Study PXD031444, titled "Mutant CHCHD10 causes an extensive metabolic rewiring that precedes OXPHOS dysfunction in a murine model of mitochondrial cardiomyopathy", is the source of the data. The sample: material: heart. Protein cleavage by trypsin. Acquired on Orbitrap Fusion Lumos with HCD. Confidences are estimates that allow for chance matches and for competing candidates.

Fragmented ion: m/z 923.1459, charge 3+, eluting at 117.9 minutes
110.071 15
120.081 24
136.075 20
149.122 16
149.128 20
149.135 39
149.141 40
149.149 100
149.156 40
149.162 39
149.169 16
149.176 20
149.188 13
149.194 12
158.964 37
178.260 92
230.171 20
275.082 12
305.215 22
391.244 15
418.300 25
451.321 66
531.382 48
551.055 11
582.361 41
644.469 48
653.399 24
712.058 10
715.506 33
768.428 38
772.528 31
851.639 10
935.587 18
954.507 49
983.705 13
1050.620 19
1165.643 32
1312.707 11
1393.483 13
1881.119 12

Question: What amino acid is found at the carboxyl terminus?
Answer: Lysine, K.

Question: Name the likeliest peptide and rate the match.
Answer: [TMTpro]-LLLAGYDDFNC[Carbamidomethyl]NIWDAMK[TMTpro]
Estimated probability: 99%

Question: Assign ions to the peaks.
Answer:
- imm. F, 120.081
- imm. Y, 136.075
- NC[Carbamidomethyl] internal, 275.082
- intact tag, 305.215
- b1, 418.300
- y1, 451.321
- b2, 531.382
- y2, 582.361
- b3, 644.469
- y3, 653.399
- b4, 715.506
- y4, 768.428
- b5, 772.528
- b6, 935.587
- y5, 954.507
- b7, 1050.620
- b8, 1165.643
- b9, 1312.707

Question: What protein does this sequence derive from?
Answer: Guanine nucleotide-binding protein G(I)/G(S)/G(T) subunit beta-2 (Gnb2, P62880), residues 284 to 301.

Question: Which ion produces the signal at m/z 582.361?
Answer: For m/z 582.361, the assignment is y2: the last 2 residues (MK), charge 1+.

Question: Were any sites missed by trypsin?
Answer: There are none.